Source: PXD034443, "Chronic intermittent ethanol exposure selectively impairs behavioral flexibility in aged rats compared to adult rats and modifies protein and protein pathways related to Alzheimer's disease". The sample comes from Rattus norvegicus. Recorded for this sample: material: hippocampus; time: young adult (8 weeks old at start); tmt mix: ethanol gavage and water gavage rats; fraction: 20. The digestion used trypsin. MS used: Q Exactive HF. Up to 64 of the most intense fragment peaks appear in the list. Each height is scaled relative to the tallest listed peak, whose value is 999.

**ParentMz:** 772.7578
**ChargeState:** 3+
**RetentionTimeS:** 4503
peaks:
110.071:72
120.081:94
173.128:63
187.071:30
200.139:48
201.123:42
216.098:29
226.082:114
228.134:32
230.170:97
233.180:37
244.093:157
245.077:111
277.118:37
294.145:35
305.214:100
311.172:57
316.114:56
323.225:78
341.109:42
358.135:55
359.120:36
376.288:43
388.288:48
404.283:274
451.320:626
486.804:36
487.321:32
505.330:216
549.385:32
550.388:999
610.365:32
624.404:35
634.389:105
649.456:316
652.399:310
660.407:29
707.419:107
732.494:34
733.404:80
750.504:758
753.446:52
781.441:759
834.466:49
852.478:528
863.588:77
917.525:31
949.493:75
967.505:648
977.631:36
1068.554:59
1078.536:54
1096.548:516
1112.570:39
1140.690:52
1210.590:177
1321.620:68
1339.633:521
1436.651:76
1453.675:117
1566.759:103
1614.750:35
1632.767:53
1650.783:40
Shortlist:
1) [TMTpro]-VTFEADENENITVVK[TMTpro]: 0.99
Elemental formula: C90[13C]14H168N20[15N]4O34; Share of listed intensity explained: 90%; Cleavages seen: 14 of 14; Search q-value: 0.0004; Order not fixed by the main ion series: none
Peak labels: 120.08 is immonium F, 173.13 is internal TV-CO, 187.07 is internal AD, 200.14 is internal NI-CO, 201.12 is internal TV, 216.10 is internal EN-CO, 226.08 is internal EN-H2O, 228.13 is internal NI, 244.09 is internal EN, 245.08 is internal DE, 277.12 is internal FE, 305.21 is whole tag, 316.11 is internal EAD, 341.11 is internal DEN-H2O, 358.14 is internal NEN, 359.12 is internal DEN, 376.29 is a1, 404.28 is b1, 451.32 is y1, 487.32 is b2-H2O, 505.33 is b2, 550.39 is y2, 624.40 is a3, 634.39 is b3-H2O, 649.46 is y3, 652.40 is b3, 732.49 is y4-H2O, 750.50 is y4, 753.45 is a4, 781.44 is b4, 834.47 is b5-H2O, 852.48 is b5, 863.59 is y5, 949.49 is b6-H2O, 967.51 is b6, 977.63 is y6, 1068.55 is a7, 1078.54 is b7-H2O, 1096.55 is b7, 1210.59 is b8, 1321.62 is b9-H2O, 1339.63 is b9, 1436.65 is b10-NH3, 1453.68 is b10, 1566.76 is b11, 1650.78 is b12-NH3